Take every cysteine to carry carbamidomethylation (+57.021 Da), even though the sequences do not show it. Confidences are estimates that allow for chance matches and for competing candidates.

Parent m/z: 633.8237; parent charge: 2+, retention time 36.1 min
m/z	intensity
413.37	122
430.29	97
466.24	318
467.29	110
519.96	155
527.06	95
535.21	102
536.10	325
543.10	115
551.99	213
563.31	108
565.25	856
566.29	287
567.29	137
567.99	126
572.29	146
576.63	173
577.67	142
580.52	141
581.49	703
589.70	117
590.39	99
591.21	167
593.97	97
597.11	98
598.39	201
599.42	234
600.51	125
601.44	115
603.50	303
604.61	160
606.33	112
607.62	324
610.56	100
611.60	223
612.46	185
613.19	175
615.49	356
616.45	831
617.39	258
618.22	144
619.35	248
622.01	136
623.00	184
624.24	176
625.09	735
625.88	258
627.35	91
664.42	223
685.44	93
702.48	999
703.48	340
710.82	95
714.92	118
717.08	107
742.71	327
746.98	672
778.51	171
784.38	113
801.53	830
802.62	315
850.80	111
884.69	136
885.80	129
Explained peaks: y4 at 466.24, y5 at 565.25, y6 at 664.42, y7 at 778.51, b5 at 603.50, b6 at 702.48, b7 at 801.53, b6-NH3 at 685.44, p-H2O++ at 625.09, y4 isotope at 467.29, y5 isotope at 566.29, b5 isotope at 604.61, b6 isotope at 703.48, b7 isotope at 802.62
Suggested sequence: IDFLNVVTCVS
Posterior probability: 90%
Formula: C56H91N13O18S
Theoretical neutral mass: 1265.6326 Da
Precursor mass error: +0.2 ppm
Share of listed intensity explained: 37%
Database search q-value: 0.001
Precursor neutral mass: 1265.633 Da
Peptide ends: one end was not made by the enzyme
Order taken from the database: I1-L4, T8-S11

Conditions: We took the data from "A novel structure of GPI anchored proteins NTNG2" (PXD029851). Organism(s): Homo sapiens. The sample: strain: Expi293F; material: purified protein from PI-PLC-released cell supernatant; genotype: transient expression of HA-NTNG2; extract: HA affinity purification, in-gel chymotrypsin digest. Digestion protease: chymotrypsin. Acquired on LTQ Orbitrap Velos. Expect fragment mass errors of up to 0.5 m/z.